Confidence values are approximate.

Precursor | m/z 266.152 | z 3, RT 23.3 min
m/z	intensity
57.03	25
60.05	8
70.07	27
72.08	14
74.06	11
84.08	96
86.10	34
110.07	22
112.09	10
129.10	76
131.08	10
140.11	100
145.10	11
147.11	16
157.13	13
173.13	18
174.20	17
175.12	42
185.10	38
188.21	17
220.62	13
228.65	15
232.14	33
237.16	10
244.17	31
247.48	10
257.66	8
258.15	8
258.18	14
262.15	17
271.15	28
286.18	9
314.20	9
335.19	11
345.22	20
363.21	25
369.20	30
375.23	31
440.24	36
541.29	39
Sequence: AK[+56.0262]TAHGR
Assignment confidence: probable
PTMs: propionylation on K2 | Elemental formula: C33H57N13O10 | Intensity explained: 33% | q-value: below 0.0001 | Stretches of unproven order: none
Fragment assignments:
57.03	25	unknown
60.05	8	unknown
70.07	27	unknown
72.08	14	unknown
74.06	11	imm. T
84.08	96	unknown
86.10	34	unknown
110.07	22	imm. H
112.09	10	imm. R-17
129.10	76	unknown
131.08	10	unknown
140.11	100	unknown
145.10	11	unknown
147.11	16	unknown
157.13	13	unknown
173.13	18	unknown
174.20	17	unknown
175.12	42	y1
185.10	38	y3^2+
188.21	17	unknown
220.62	13	y4^2+
228.65	15	unknown
232.14	33	y2
237.16	10	unknown
244.17	31	unknown
247.48	10	unknown
257.66	8	unknown
258.15	8	unknown
258.18	14	unknown
262.15	17	unknown
271.15	28	y5^2+
286.18	9	unknown
314.20	9	unknown
335.19	11	unknown
345.22	20	unknown
363.21	25	y6^2+
369.20	30	y3
375.23	31	unknown
440.24	36	y4
541.29	39	y5

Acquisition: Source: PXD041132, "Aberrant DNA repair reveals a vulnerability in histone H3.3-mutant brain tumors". Taxonomy: Homo sapiens. The sample: strain: U2OS; material: cells (histone gel bands from total extract). Proteins were digested with trypsin. Instrument and fragmentation method: Q Exactive HF, HCD.